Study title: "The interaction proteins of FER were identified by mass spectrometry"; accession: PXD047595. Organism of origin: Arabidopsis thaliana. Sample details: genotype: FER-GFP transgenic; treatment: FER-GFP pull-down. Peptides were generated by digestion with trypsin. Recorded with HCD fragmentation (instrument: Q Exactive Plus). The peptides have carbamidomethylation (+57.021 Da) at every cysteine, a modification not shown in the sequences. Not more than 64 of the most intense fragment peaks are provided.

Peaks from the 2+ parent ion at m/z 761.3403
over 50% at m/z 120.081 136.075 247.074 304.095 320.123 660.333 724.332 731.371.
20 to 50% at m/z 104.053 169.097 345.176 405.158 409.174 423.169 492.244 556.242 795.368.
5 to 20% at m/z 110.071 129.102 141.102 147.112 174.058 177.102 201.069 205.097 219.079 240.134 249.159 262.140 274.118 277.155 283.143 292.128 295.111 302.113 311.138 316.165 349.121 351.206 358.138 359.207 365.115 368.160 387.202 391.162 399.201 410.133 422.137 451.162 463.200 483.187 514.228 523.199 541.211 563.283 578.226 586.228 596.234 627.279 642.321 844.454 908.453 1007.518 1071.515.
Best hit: MDGFYIAPAFM(ox)DK
Estimated confidence: confident, 99%
Chemical formula: C70H100N14O20S2
Precursor mass error: -1.3 ppm
Bonds covered: 11 of 12
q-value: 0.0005
Observed mass: 1520.666 Da
Peptide ends: one end was not made by the enzyme
Residues the ladder does not order: M1-D2
Peaks accounted for: 104.053: imm M; 120.081: imm F; 129.102: y1-18; 136.075: imm Y; 141.102: int AP-28; 147.112: y1; 169.097: int AP; 177.102: int GF-28; 205.097: int GF; 219.079: a2; 240.134: int APA; 247.074: b2; 249.159: int YI-28; 262.140: y2; 277.155: int YI; 283.143: int FY-28; 295.111: int FM(ox); 304.095: b3; 311.138: int FY; 316.165: int PAF; 320.123: int DGF; 345.176: y3-64; 368.160: int GFY; 387.202: int APAF; 391.162: y3-18; 409.174: y3; 423.169: a4; 451.162: b4; 463.200: int PAFM(ox); 483.187: int DGFY; 492.244: y4-64; 556.242: y4; 563.283: y5-64; 578.226: int PAFM(ox)D; 627.279: y5; 660.333: y6-64; 724.332: y6; 731.371: y7-64; 795.368: y7; 844.454: y8-64; 908.453: y8; 1007.518: y9-64; 1071.515: y9